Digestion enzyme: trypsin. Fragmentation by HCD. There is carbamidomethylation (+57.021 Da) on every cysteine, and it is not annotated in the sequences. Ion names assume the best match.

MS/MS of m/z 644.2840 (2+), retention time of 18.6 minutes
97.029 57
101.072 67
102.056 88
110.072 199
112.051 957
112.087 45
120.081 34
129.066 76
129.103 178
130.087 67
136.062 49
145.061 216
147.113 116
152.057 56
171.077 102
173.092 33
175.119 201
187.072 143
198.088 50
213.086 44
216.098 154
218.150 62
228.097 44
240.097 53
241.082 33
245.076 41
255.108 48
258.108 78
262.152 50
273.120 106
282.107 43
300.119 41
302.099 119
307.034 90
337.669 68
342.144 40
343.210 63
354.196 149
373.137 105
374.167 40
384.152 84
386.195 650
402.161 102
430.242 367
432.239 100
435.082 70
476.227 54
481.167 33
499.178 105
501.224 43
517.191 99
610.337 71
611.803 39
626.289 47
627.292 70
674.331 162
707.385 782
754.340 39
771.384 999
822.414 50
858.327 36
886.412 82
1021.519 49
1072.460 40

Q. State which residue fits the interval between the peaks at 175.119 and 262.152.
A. It works out to 87.033, which fits serine (S) (residue mass 87.032).

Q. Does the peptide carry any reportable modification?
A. Yes. Reportable: oxidation on M9.

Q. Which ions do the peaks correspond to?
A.
  101.072 GA-CO internal
  102.056 E immonium
  112.087 R-NH3 immonium
  129.066 GA internal
  145.061 b2+
  175.119 y1+
  187.072 GE internal
  198.088 b3-H2O+
  213.086 DP internal
  216.098 b3+
  240.097 AGE-H2O internal
  245.076 ED internal
  255.108 b4-H2O+
  258.108 AGE internal
  262.152 y2+
  273.120 b4+
  302.099 GED internal
  337.669 y6++
  354.196 y7-CH4SO++
  373.137 AGED internal
  374.167 a5+
  384.152 b5-H2O+
  386.195 y7++
  402.161 b5+
  430.242 y4+
  499.178 b6-H2O+
  517.191 b6+
  674.331 y6+
  707.385 y7-CH4SO+
  771.384 y7+
  822.414 y8-CH4SO+
  858.327 b9+
  886.412 y8+

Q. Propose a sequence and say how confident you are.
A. SGAGEDPPM[+15.9949]PASR
Estimated confidence: 99%

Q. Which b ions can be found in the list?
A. b2, b3, b4, b5, b6 and b9.

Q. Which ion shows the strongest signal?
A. Ion: y7+. m/z: 771.384. Corresponds to the last 7 residues (PPMPASR), charge 1+.

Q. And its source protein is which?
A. Transforming acidic coiled-coil-containing protein 3 (TACC3, Q9Y6A5), residues 388 to 400.

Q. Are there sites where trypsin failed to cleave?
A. No missed sites.